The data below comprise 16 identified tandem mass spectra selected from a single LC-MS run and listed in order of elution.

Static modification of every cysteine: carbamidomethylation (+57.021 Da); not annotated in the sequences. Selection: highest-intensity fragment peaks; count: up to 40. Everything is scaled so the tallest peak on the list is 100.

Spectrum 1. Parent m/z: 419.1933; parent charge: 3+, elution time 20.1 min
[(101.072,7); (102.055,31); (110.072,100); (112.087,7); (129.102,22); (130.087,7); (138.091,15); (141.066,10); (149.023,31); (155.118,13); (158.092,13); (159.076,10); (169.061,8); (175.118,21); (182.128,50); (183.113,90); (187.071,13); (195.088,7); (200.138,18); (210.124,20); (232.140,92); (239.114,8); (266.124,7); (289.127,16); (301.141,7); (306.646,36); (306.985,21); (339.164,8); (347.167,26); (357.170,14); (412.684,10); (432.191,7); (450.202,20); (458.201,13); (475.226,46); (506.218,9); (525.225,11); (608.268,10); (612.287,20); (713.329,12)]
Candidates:
- QVEGETHQDGR, firm, 99%
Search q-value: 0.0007; Neutral mass: 1254.558 Da
What each peak is: [(175.118, "y1"), (232.140, "y2"), (347.167, "y3"), (475.226, "y4"), (612.287, "y5"), (306.646, "y5^2+"), (713.329, "y6"), (357.170, "y6^2+"), (450.202, "y8^2+"), (158.092, "y1-NH3"), (458.201, "y4-NH3"), (412.684, "y7-H2O^2+"), (210.124, "b2-H2O"), (339.164, "b3-H2O"), (525.225, "b5-H2O"), (101.072, "a1"), (200.138, "a2"), (159.076, "int EG-CO"), (169.061, "int EG-H2O"), (187.071, "int EG"), (239.114, "int TH"), (266.124, "int HQ"), (102.055, "immonium E"), (110.072, "immonium H"), (112.087, "immonium R-NH3")]

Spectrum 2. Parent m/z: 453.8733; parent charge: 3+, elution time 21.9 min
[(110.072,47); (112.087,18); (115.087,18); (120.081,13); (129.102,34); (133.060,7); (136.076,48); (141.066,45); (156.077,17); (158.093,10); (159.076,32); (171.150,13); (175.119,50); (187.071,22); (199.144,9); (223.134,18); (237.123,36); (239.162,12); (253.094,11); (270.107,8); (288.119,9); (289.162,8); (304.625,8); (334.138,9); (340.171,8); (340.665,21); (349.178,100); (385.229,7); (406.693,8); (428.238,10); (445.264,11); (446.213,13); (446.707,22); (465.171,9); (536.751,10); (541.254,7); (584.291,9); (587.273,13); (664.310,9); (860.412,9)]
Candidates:
- ADTYPDHDNRR, firm, 99%
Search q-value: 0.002; Neutral mass: 1358.598 Da
What each peak is: [(175.119, "y1"), (445.264, "y3"), (223.134, "y3^2+"), (349.178, "y5^2+"), (406.693, "y6^2+"), (536.751, "y8^2+"), (587.273, "y9^2+"), (187.071, "b2"), (288.119, "b3"), (158.093, "y1-NH3"), (428.238, "y3-NH3"), (340.171, "y5-H2O^2+"), (340.665, "y5-NH3^2+"), (446.213, "y7-H2O^2+"), (446.707, "y7-NH3^2+"), (270.107, "b3-H2O"), (159.076, "a2"), (253.094, "int DH"), (465.171, "int PDHD"), (110.072, "immonium H"), (112.087, "immonium R-NH3"), (136.076, "immonium Y")]

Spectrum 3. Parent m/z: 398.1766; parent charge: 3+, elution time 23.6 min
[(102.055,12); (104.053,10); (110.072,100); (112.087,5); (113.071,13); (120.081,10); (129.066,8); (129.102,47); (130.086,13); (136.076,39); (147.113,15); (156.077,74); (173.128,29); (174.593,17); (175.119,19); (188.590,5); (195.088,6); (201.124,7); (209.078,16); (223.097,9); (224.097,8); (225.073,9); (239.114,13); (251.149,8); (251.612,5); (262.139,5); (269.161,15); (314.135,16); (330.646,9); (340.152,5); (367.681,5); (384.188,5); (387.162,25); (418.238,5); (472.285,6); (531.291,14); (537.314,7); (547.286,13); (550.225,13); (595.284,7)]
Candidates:
- HTHSGGTMDLH, firm, 99%
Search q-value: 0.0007; Protein's organism: Arabidopsis thaliana; Neutral mass: 1191.508 Da
What each peak is: [(156.077, "y1"), (269.161, "y2"), (384.188, "y3"), (239.114, "b2"), (188.590, "b3^2+"), (251.149, "y2-H2O"), (251.612, "b5-H2O^2+"), (330.646, "b7-H2O^2+"), (104.053, "immonium M"), (110.072, "immonium H")]

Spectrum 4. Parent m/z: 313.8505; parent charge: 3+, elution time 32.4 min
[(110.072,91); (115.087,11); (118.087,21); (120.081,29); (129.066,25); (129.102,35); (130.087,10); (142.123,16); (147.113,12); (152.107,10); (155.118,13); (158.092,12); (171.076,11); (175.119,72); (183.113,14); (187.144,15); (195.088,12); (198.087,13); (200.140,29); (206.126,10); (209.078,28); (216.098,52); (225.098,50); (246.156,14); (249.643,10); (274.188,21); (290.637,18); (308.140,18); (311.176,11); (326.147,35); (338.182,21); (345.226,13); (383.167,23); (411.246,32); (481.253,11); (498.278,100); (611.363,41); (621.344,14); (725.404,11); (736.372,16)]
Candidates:
- LTNISHVR, firm, 99%
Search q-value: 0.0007; Neutral mass: 938.530 Da
What each peak is: [(175.119, "y1"), (274.188, "y2"), (411.246, "y3"), (206.126, "y3^2+"), (498.278, "y4"), (249.643, "y4^2+"), (611.363, "y5"), (725.404, "y6"), (158.092, "y1-NH3"), (481.253, "y4-NH3"), (187.144, "a2"), (198.087, "int TN-H2O"), (216.098, "int TN"), (225.098, "int SH"), (338.182, "int ISH"), (110.072, "immonium H")]

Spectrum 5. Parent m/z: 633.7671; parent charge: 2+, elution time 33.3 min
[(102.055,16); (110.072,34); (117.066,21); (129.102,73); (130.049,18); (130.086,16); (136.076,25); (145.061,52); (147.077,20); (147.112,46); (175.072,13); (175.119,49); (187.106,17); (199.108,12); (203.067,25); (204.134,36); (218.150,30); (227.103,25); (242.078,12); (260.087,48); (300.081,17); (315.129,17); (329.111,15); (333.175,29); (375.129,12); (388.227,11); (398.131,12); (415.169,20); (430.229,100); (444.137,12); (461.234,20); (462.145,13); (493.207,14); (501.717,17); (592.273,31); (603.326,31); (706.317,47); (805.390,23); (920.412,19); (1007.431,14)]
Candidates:
- SGDSDVNMQDAK, firm, 99%
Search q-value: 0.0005; Neutral mass: 1265.520 Da
What each peak is: [(147.112, "y1"), (218.150, "y2"), (333.175, "y3"), (461.234, "y4"), (592.273, "y5"), (706.317, "y6"), (805.390, "y7"), (920.412, "y8"), (145.061, "b2"), (260.087, "b3"), (462.145, "b5"), (129.102, "y1-H2O"), (130.086, "y1-NH3"), (242.078, "b3-H2O"), (329.111, "b4-H2O"), (444.137, "b5-H2O"), (117.066, "a2"), (175.072, "int DS-CO"), (203.067, "int DS"), (315.129, "int QDA"), (375.129, "int MQD")]

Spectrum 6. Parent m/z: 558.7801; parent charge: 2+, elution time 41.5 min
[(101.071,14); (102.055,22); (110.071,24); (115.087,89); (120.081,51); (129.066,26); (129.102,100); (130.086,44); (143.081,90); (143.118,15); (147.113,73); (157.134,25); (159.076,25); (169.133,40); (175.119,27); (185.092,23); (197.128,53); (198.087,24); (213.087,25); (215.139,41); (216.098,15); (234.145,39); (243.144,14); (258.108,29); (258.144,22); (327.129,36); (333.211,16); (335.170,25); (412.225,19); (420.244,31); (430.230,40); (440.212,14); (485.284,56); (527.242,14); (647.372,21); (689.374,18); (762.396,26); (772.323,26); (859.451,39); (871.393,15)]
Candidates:
- AADPDNLSVSK, firm, 99%
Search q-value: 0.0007; Neutral mass: 1115.546 Da
What each peak is: [(147.113, "y1"), (234.145, "y2"), (333.211, "y3"), (420.244, "y4"), (647.372, "y6"), (762.396, "y7"), (859.451, "y8"), (430.230, "y8^2+"), (143.081, "b2"), (258.108, "b3"), (129.102, "y1-H2O"), (130.086, "y1-NH3"), (115.087, "a2"), (327.129, "int PDN"), (440.212, "int PDNL"), (527.242, "int PDNLS")]

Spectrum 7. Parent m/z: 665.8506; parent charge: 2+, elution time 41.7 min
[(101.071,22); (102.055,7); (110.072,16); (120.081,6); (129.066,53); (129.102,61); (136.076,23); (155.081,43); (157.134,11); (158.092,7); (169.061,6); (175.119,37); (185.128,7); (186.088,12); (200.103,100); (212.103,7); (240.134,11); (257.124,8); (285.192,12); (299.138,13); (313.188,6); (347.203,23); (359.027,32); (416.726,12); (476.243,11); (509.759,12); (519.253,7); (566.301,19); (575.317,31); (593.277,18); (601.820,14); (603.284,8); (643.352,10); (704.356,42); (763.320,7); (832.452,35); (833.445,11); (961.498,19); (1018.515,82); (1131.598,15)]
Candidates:
- GAALGEKEVEATR, firm, 99%
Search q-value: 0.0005; Neutral mass: 1329.687 Da
What each peak is: [(175.119, "y1"), (347.203, "y3"), (476.243, "y4"), (575.317, "y5"), (704.356, "y6"), (832.452, "y7"), (416.726, "y7^2+"), (961.498, "y8"), (1018.515, "y9"), (509.759, "y9^2+"), (1131.598, "y10"), (566.301, "y10^2+"), (601.820, "y11^2+"), (129.066, "b2"), (200.103, "b3"), (313.188, "b4"), (158.092, "y1-NH3"), (101.071, "a2"), (285.192, "a4"), (157.134, "int AL-CO"), (185.128, "int AL"), (102.055, "immonium E")]

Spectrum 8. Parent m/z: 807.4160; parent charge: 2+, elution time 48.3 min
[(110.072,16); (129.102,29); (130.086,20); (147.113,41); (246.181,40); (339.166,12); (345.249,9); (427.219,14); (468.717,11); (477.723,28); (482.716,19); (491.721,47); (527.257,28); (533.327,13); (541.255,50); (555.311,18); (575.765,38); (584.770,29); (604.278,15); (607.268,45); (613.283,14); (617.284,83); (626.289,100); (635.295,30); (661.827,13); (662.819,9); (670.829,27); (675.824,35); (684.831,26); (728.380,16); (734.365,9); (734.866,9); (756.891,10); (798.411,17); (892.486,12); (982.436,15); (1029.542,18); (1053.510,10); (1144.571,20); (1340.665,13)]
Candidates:
- TGPTLDHTHVSTVVK with a sodium ion in place of a proton (+21.982 Da); the site is not settled, good, 90%
Neutral mass: 1612.817 Da
What each peak is: [(147.113, "y1"), (246.181, "y2"), (345.249, "y3"), (533.327, "y5"), (1144.571, "y10"), (728.380, "y13^2+"), (756.891, "y14^2+"), (607.268, "b6"), (982.436, "b9"), (491.721, "b9^2+"), (541.255, "b10^2+"), (584.770, "b11^2+"), (635.295, "b12^2+"), (684.831, "b13^2+"), (734.365, "b14^2+"), (129.102, "y1-H2O"), (130.086, "y1-NH3"), (339.166, "b4-H2O"), (482.716, "b9-H2O^2+"), (575.765, "b11-H2O^2+"), (626.289, "b12-H2O^2+"), (675.824, "b13-H2O^2+"), (798.411, "prec-H2O^2+"), (110.072, "immonium H"), (734.866, "b14^2+ isotope")]

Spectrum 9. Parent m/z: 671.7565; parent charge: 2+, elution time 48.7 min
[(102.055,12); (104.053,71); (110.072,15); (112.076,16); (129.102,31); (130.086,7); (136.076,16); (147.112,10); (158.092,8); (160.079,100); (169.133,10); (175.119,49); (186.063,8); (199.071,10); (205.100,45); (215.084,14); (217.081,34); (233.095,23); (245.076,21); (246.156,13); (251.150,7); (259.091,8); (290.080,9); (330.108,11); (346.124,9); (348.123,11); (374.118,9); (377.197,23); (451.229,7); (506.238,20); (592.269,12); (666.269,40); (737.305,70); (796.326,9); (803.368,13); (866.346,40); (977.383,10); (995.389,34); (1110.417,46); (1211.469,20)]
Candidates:
- MTDEEACEMAR, firm, 99%
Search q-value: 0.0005; Neutral mass: 1341.498 Da
What each peak is: [(175.119, "y1"), (246.156, "y2"), (377.197, "y3"), (506.238, "y4"), (666.269, "y5"), (737.305, "y6"), (866.346, "y7"), (995.389, "y8"), (1110.417, "y9"), (1211.469, "y10"), (233.095, "b2"), (348.123, "b3"), (158.092, "y1-NH3"), (977.383, "y8-H2O"), (215.084, "b2-H2O"), (330.108, "b3-H2O"), (205.100, "a2"), (199.071, "int TD-H2O"), (217.081, "int TD"), (245.076, "int DE"), (259.091, "int EE"), (290.080, "int CE"), (346.124, "int TDE"), (374.118, "int DEE"), (102.055, "immonium E"), (104.053, "immonium M")]

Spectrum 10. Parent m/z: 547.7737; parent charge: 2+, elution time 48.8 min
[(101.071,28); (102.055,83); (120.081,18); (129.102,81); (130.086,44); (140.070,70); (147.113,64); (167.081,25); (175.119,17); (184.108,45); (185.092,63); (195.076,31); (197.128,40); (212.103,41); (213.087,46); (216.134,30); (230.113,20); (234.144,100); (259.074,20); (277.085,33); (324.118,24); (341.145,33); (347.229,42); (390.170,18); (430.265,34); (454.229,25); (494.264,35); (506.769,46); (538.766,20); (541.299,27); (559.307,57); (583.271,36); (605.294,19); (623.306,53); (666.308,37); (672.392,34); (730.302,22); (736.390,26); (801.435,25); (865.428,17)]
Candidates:
- QTEIEM(+15.99)LSK, firm, 99%
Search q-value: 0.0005; Neutral mass: 1093.533 Da
What each peak is: [(147.113, "y1"), (234.144, "y2"), (347.229, "y3"), (494.264, "y4"), (623.306, "y5"), (736.390, "y6"), (865.428, "y7"), (230.113, "b2"), (129.102, "y1-H2O"), (130.086, "y1-NH3"), (216.134, "y2-H2O"), (430.265, "y4-CH4SO"), (559.307, "y5-CH4SO"), (605.294, "y5-H2O"), (672.392, "y6-CH4SO"), (801.435, "y7-CH4SO"), (212.103, "b2-H2O"), (213.087, "b2-NH3"), (341.145, "b3-H2O"), (454.229, "b4-H2O"), (583.271, "b5-H2O"), (730.302, "b6-H2O"), (101.071, "a1"), (538.766, "prec-H2O^2+"), (259.074, "int EM(+15.99)-H2O"), (277.085, "int EM(+15.99)"), (390.170, "int IEM(+15.99)"), (102.055, "immonium E")]

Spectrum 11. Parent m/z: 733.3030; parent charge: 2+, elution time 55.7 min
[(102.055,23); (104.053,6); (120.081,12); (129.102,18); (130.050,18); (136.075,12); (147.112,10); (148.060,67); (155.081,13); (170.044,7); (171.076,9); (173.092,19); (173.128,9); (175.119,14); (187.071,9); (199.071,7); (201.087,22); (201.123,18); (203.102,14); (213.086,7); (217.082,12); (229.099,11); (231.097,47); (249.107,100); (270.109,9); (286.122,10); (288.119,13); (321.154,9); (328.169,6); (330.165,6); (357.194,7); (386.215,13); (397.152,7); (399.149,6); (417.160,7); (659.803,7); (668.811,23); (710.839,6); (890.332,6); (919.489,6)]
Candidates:
- AESETGEEGPMVTE, good, 90%
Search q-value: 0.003; Protein's organism: Arabidopsis thaliana; Neutral mass: 1464.591 Da
What each peak is: [(148.060, "y1"), (249.107, "y2"), (201.087, "b2"), (288.119, "b3"), (417.160, "b4"), (890.332, "b9"), (130.050, "y1-H2O"), (231.097, "y2-H2O"), (330.165, "y3-H2O"), (270.109, "b3-H2O"), (399.149, "b4-H2O"), (173.092, "a2"), (155.081, "int GP"), (173.128, "int VT-CO"), (187.071, "int GE"), (199.071, "int ES-H2O"), (201.123, "int VT"), (217.082, "int ES"), (229.099, "int PM"), (286.122, "int GPM"), (328.169, "int PMV"), (102.055, "immonium E"), (104.053, "immonium M")]

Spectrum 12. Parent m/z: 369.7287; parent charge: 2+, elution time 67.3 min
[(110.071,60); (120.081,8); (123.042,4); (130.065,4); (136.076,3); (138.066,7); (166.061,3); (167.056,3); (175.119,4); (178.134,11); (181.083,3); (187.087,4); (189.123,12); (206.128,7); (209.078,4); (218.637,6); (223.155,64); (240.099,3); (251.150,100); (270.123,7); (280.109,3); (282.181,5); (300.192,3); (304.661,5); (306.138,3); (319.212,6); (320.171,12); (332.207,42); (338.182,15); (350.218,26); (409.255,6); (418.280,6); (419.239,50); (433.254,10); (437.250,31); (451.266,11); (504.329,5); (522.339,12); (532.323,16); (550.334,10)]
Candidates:
- HLVSLIG, good, 90%
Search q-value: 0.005; Neutral mass: 737.443 Da
What each peak is: [(189.123, "y2"), (251.150, "b2"), (350.218, "b3"), (437.250, "b4"), (550.334, "b5"), (419.239, "b4-H2O"), (532.323, "b5-H2O"), (223.155, "a2"), (409.255, "a4"), (522.339, "a5"), (282.181, "int LVS-H2O"), (300.192, "int LVS"), (110.071, "immonium H")]

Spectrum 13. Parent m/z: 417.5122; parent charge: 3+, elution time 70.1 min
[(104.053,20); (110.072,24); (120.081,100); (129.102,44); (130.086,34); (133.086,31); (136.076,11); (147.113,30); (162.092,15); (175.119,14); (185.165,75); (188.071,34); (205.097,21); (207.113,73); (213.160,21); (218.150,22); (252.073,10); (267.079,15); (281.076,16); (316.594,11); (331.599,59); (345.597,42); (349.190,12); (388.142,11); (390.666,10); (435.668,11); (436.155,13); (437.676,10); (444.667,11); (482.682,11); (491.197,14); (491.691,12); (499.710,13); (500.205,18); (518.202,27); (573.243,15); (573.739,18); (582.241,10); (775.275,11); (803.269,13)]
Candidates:
- SFQCELVMAK with a calcium ion in place of two protons (+37.947 Da); the site is not settled, good, 90%
Neutral mass: 1249.515 Da
What each peak is: [(147.113, "y1"), (218.150, "y2"), (349.190, "y3"), (803.269, "b6"), (129.102, "y1-H2O"), (130.086, "y1-NH3"), (499.710, "y8-H2O^2+"), (500.205, "y8-NH3^2+"), (573.243, "y9-H2O^2+"), (573.739, "y9-NH3^2+"), (207.113, "a2"), (775.275, "a6"), (104.053, "immonium M"), (120.081, "immonium F")]

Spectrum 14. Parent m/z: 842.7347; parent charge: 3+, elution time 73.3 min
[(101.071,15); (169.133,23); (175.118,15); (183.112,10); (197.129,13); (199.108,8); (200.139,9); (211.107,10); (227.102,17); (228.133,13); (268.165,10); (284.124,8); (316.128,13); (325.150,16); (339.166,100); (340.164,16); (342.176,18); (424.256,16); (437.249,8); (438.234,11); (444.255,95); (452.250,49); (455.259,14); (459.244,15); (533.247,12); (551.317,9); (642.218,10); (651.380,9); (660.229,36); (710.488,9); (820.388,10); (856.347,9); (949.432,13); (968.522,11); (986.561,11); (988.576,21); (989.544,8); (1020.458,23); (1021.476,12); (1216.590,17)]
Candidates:
- QVNLPVPEGCTDPVAENFDPTAR, good, 90%
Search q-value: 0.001; Protein's organism: Arabidopsis thaliana; Neutral mass: 2525.182 Da
What each peak is: [(175.118, "y1"), (444.255, "y4"), (820.388, "y7"), (949.432, "y8"), (1216.590, "y11"), (228.133, "b2"), (342.176, "b3"), (455.259, "b4"), (651.380, "b6"), (211.107, "b2-NH3"), (325.150, "b3-NH3"), (437.249, "b4-H2O"), (438.234, "b4-NH3"), (101.071, "a1"), (200.139, "a2"), (268.165, "int PVA"), (284.124, "int PEG"), (424.256, "int VNLP"), (660.229, "int PEGCTD")]

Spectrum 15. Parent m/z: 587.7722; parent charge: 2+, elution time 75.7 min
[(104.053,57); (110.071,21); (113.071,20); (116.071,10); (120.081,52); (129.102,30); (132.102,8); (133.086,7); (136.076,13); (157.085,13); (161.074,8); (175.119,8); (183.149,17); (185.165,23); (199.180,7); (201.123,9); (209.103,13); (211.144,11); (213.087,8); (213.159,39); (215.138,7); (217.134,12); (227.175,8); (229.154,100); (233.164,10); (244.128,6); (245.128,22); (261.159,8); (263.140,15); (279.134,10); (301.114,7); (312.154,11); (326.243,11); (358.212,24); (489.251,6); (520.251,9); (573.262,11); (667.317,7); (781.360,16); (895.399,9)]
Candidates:
- AHPDVFNMML, good, 90%
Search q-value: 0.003; Neutral mass: 1173.530 Da
What each peak is: [(132.102, "y1"), (263.140, "y2"), (209.103, "b2"), (520.251, "b5"), (667.317, "b6"), (781.360, "b7"), (312.154, "int PDV"), (573.262, "int PDVFN"), (104.053, "immonium M"), (110.071, "immonium H"), (120.081, "immonium F")]

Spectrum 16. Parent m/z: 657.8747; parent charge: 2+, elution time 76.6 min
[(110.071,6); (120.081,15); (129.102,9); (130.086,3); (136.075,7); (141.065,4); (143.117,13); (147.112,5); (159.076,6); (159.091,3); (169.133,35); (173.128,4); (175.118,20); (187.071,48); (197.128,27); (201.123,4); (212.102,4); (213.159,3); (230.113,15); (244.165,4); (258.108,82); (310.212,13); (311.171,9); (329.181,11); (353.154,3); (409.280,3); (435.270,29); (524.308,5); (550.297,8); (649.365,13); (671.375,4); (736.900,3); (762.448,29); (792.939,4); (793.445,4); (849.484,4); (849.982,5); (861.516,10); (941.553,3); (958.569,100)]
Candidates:
- ADAVPVLVDFIR, firm, 99%
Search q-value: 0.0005; Neutral mass: 1313.735 Da
What each peak is: [(175.118, "y1"), (435.270, "y3"), (550.297, "y4"), (649.365, "y5"), (762.448, "y6"), (861.516, "y7"), (958.569, "y8"), (187.071, "b2"), (258.108, "b3"), (159.076, "a2"), (230.113, "a3"), (169.133, "int VP-CO"), (197.128, "int VP"), (213.159, "int VL"), (310.212, "int PVL"), (409.280, "int VPVL"), (524.308, "int PVLVD"), (671.375, "int PVLVDF"), (120.081, "immonium F")]

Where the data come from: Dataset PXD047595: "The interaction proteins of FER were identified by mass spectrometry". The sample was taken from Arabidopsis thaliana. Sample conditions: genotype: FER-GFP transgenic; treatment: FER-GFP pull-down. Peptides were produced with trypsin as the protease. The peptide ions were fragmented by HCD; the mass spectrometer was Q Exactive Plus.